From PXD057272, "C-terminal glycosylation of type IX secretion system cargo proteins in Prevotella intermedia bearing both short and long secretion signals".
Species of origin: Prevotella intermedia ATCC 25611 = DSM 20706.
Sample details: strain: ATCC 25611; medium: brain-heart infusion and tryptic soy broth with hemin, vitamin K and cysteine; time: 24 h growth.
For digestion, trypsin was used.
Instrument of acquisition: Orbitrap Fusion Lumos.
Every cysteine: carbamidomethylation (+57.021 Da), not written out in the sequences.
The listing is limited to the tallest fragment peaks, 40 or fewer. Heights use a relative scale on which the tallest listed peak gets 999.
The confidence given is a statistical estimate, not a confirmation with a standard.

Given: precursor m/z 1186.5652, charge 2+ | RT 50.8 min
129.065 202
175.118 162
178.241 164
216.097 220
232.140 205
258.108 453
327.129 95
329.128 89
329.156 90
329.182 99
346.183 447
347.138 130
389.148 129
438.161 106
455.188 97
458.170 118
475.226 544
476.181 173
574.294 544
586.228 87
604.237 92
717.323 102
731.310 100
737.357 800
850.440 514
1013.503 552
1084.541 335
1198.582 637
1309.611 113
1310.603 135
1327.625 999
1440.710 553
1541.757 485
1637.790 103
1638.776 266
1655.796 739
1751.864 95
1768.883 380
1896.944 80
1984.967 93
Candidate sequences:
  GAEMSQLNTIENAYLYVENGR	confident, 99%
Mods: none | Formula: C101H158N28O36S | Theoretical neutral mass: 2371.1114 Da | Intensity explained: 94% | From protein: Imidazolonepropionase (hutI, A0A2D3L8A2) | Location: 24-44 | Species: Prevotella intermedia | Measured neutral mass: 2371.116 Da | Order not shown by the fragments: G1-A2
What each peak is:
129.07	b2
175.12	y1
216.10	internal SQ
232.14	y2
258.11	b3
329.13	internal MSQ-18
329.16	y3-17
329.18	internal SQL
346.18	y3
347.14	internal MSQ
389.15	b4
458.17	b5-18
475.23	y4
476.18	b5
574.29	y5
586.23	b6-18
604.24	b6
717.32	b7
737.36	y6
850.44	y7
1013.50	y8
1084.54	y9
1198.58	y10
1309.61	y11-18
1310.60	y11-17
1327.63	y11
1440.71	y12
1541.76	y13
1637.79	y14-18
1638.78	y14-17
1655.80	y14
1751.86	y15-17
1768.88	y15
1896.94	y16